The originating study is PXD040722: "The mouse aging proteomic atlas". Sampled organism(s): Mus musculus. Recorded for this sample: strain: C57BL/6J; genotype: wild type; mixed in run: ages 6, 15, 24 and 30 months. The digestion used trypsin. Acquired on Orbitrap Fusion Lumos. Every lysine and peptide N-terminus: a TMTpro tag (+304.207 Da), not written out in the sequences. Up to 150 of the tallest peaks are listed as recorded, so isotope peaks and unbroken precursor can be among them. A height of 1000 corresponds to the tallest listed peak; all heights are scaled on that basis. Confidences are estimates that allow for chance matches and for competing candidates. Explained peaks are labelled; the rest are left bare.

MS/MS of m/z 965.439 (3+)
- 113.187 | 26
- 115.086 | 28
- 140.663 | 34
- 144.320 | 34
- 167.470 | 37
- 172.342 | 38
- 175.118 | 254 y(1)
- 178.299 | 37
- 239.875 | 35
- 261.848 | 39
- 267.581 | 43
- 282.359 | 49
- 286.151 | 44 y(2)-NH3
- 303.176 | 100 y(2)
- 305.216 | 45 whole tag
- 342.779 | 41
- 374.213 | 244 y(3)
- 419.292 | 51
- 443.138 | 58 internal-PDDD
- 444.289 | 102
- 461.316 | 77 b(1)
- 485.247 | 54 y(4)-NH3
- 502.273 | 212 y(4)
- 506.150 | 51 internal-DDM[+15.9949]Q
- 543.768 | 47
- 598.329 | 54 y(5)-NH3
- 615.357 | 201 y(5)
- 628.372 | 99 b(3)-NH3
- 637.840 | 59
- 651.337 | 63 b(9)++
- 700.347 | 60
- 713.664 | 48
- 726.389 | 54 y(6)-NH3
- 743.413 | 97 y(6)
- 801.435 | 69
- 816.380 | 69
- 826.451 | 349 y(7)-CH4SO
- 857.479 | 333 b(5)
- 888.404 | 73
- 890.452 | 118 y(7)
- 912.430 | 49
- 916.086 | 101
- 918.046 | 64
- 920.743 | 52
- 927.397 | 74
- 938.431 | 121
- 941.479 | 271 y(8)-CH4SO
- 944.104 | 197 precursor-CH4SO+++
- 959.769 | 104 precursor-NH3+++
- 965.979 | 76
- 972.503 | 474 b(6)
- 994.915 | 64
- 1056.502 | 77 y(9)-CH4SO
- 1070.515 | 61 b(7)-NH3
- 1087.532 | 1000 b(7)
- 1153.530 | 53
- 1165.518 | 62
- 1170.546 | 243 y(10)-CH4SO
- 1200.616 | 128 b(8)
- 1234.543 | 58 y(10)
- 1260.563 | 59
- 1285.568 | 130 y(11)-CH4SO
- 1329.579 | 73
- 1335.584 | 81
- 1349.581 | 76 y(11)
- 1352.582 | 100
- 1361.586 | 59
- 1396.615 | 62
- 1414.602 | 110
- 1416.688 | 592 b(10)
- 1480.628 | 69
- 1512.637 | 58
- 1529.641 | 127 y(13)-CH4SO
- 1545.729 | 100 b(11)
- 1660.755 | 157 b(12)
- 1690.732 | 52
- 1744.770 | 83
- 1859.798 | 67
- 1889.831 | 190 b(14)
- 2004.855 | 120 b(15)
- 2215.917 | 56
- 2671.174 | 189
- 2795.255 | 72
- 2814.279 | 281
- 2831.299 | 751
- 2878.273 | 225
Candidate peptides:
- RPSPDDDLTDEDNDDM[+15.9949]QLQAQR 0.99
Mods: oxidation on M16
Calculated mass: 2893.2957 Da
Backbone bonds with an ion: 17 of 21
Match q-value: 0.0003
Precursor neutral mass: 2893.295 Da
Residues the ladder does not order: P2-D5, N13-D14